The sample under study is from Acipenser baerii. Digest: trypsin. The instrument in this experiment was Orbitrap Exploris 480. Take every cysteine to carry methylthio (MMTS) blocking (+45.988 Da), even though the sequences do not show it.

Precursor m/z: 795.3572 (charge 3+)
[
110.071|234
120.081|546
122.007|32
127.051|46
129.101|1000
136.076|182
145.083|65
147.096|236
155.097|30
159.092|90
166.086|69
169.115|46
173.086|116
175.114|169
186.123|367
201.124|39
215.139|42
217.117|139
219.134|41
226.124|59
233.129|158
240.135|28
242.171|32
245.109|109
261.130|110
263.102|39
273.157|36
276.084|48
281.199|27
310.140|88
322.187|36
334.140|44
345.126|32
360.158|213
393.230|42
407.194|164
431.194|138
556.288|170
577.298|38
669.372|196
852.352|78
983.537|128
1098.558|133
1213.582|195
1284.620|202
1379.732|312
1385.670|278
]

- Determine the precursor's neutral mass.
  2383.050 Da, where the mass equals 3 times (m/z − 1.00728).

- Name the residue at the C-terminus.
  Arginine (R)

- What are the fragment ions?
  imm. F 120.081; imm. Y 136.076; internal-SGK 273.157; y2 322.187; internal-FDA 334.140; internal-PFD 360.158; internal-PFDA 431.194; y4 556.288; y5 669.372; y8 983.537; y9 1098.558; y10 1213.582; y11 1284.620; y12 1385.670

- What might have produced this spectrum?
  1. CSGKPFDAFTADDEGKIYAFR - 0.99

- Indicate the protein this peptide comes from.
  Hemopexin (EOD39_8462, A0A662YXL0, Acipenser ruthenus), residues 296 to 316.